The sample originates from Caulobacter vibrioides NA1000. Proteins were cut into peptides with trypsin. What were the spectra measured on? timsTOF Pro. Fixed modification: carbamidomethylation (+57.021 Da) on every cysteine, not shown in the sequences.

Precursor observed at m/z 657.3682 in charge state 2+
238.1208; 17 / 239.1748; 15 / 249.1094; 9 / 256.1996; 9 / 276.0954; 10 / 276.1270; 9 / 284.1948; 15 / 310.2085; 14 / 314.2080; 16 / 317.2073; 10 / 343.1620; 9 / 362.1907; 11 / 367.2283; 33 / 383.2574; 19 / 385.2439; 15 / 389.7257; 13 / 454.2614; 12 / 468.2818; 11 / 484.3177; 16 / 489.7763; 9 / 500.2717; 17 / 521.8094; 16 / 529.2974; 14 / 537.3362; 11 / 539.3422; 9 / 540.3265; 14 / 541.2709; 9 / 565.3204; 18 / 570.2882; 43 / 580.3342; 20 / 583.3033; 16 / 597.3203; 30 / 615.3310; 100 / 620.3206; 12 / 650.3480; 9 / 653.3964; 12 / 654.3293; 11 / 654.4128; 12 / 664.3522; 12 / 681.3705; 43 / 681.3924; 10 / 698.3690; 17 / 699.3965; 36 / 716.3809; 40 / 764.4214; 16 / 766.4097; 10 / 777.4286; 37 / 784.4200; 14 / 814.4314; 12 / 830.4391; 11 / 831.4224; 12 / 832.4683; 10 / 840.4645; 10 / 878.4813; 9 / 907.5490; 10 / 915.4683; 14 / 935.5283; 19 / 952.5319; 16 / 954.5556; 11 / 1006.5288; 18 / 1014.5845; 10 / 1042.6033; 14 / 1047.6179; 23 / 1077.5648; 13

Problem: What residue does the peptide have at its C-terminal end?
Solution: Glutamate, written E.

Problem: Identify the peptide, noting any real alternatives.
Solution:
1. GIIVTNTPGVLTE [99%]

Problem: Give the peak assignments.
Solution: {"249.11": "y2", "256.20": "a3", "284.19": "b3", "314.21": "internal-IVT", "362.19": "y3", "468.28": "internal-PGVLT", "484.32": "b5", "500.27": "y5-H2O", "580.33": "b6-H2O", "597.32": "y6-H2O", "615.33": "y6", "681.39": "b7-H2O", "698.37": "y7-H2O", "699.40": "b7", "716.38": "y7", "830.44": "y8", "935.53": "b10-NH3", "952.53": "b10", "1047.62": "b11-H2O"}

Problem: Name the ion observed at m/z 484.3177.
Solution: The peak at m/z 484.3177 is assigned to b5, which represents the first 5 residues (GIIVT), charge 1+.

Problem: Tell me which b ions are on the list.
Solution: b3, b5, b7 and b10.